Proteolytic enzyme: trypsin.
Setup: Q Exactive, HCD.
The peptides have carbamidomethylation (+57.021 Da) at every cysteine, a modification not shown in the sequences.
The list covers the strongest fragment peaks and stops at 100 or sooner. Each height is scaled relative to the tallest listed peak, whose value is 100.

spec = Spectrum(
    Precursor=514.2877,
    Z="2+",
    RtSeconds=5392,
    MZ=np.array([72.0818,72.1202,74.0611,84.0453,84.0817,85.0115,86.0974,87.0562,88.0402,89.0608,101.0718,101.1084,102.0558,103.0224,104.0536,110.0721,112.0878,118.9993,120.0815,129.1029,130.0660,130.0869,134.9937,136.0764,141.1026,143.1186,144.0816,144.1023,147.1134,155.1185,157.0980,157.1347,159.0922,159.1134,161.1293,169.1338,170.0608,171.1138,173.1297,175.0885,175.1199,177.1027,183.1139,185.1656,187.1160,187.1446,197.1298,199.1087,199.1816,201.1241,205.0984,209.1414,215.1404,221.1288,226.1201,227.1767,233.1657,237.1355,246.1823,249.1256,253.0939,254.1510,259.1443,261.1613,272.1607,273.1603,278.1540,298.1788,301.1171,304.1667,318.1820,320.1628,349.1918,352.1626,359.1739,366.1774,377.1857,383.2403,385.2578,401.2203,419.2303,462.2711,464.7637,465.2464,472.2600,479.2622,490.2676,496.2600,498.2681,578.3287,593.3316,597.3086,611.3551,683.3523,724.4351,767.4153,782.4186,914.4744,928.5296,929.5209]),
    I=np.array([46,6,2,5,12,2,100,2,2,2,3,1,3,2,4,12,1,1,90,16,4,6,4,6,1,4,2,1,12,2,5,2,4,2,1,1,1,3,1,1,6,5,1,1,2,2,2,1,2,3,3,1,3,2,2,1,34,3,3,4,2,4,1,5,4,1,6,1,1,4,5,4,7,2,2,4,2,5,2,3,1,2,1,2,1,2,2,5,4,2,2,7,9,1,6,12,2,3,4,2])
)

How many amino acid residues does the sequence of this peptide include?
It has 9 residues.

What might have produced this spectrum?
LFGITFAMK
Estimated confidence: 99%

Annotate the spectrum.
imm. L/I (86.0974); imm. F (120.0815); a2 (233.1657); y1-H2O (129.1029); y1 (147.1134); y7 (767.4153); imm. K-NH3 (84.0817); y5 (597.3086); y3 (349.1918); y2 (278.1540); y1-NH3 (130.0869); b2 (261.1613); internal-FG-CO (177.1027); y4 (496.2600); b3 (318.1820); imm. M (104.0536); internal-GIT (272.1607); internal-TFA (320.1628); internal-TF (249.1256); internal-GI-CO (143.1186); internal-GIT-H2O (254.1510); internal-GI (171.1138); internal-FG (205.0984); internal-IT (215.1404); internal-IT-H2O (197.1298); internal-TF-CO (221.1288); internal-IT-CO (187.1446); imm. T (74.0611); internal-FGIT (419.2303); imm. K (101.1084)

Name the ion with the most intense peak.
It is imm. L/I at m/z 86.0974: the immonium ion of leucine or isoleucine.

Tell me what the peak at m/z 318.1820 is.
At m/z 318.1820 the ion is b3, which denotes the first 3 residues (LFG), charge 1+.

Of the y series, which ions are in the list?
y1, y2, y3, y4, y5 and y7.